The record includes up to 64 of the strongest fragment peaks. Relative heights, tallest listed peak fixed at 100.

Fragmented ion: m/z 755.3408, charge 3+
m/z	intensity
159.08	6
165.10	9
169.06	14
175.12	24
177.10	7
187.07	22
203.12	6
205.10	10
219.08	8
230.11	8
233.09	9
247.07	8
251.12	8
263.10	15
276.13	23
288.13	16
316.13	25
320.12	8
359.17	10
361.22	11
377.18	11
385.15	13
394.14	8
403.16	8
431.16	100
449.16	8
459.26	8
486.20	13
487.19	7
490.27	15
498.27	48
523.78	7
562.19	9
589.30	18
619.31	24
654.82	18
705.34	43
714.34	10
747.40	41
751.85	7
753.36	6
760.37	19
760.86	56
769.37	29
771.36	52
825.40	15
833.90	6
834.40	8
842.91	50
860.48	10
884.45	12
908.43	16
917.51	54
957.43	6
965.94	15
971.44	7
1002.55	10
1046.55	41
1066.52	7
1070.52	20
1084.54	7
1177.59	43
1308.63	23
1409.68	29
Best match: EGFDMFQTMMEGIKEESVR
Chance of being right: 0.99
Explained intensity: 75% | Stretches of unproven order: E1-G2, S17-V18
Fragment assignments: 431.16 [b4-H2O]; 760.86 [y13-NH3^2+]; 917.51 [y8]; 842.91 [y14^2+]; 1177.59 [y10]; 705.34 [y12^2+]; 747.40 [y6]; 1046.55 [y9]; 1409.68 [y12]; 769.37 [y13^2+]; 316.13 [b3-H2O]; 175.12 [y1]; 619.31 [y5]; 1308.63 [y11]; 276.13 [FQ internal]; 187.07 [b2]; 760.37 [y13-H2O^2+]; 589.30 [y10^2+]; 654.82 [y11^2+]; 908.43 [y15^2+]; 263.10 [FD internal]; 965.94 [y16^2+]; 169.06 [b2-H2O]; 377.18 [FQT internal]; 361.22 [y3]; 359.17 [FQT-H2O internal]; 860.48 [y7]; 205.10 [TM-CO internal]; 562.19 [b5-H2O]; 233.09 [TM internal]; 320.12 [GFD internal]; 247.07 [DM internal]; 219.08 [DM-CO internal]; 834.40 [y14-NH3^2+]; 230.11 [QT internal]; 459.26 [y8^2+]; 394.14 [FDM internal]; 449.16 [b4]; 523.78 [y9^2+]; 159.08 [a2]; 833.90 [y14-H2O^2+]; 957.43 [y16-NH3^2+]

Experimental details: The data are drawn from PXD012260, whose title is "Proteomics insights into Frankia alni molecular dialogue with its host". The material is from Frankia alni ACN14a. Experimental condition: strain: ACN14a. Digestion: trypsin. Mass spectrometer: Q Exactive.